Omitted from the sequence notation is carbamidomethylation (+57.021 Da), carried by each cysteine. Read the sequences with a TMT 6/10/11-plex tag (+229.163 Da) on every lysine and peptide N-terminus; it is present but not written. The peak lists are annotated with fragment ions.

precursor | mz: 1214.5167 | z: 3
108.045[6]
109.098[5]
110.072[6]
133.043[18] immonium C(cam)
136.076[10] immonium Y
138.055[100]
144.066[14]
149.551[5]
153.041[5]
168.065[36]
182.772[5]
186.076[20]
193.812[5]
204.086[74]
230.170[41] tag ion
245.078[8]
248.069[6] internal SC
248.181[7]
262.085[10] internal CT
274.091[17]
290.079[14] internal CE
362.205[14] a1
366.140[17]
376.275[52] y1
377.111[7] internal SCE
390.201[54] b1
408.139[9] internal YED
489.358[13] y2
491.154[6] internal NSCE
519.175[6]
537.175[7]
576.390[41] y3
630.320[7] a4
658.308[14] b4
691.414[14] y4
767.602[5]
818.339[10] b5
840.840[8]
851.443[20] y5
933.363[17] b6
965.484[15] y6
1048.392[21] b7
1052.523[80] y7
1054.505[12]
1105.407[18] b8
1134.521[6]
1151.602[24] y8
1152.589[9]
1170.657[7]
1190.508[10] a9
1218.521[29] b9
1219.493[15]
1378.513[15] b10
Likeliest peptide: CPGNCDN[+0.9840]GLCTNSCEYEDLVSNCDSLK as its M+1 isotope (0.85); anything else (0.15)
PTMs: deamidation on N7 | Formula: C139[13C]8H232N38[15N]2O57S5 | Calculated monoisotopic mass: 3639.5298 Da | Matched intensity: 59% | From protein: Cysteine-rich secretory protein 3 (CRISP3, O19010) | Protein's organism: Equus caballus | Neutral mass: 3640.528 Da (M+1 peak) | Stretches of unproven order: P2-N4, T11-L19

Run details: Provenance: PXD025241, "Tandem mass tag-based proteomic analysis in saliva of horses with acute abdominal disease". The sample under study is from Equus caballus. The sample: material: saliva; mixed conditions: acute abdominal disease and healthy horses with pooled internal standard. Protease: trypsin. The mass spectrometer was Q Exactive Plus.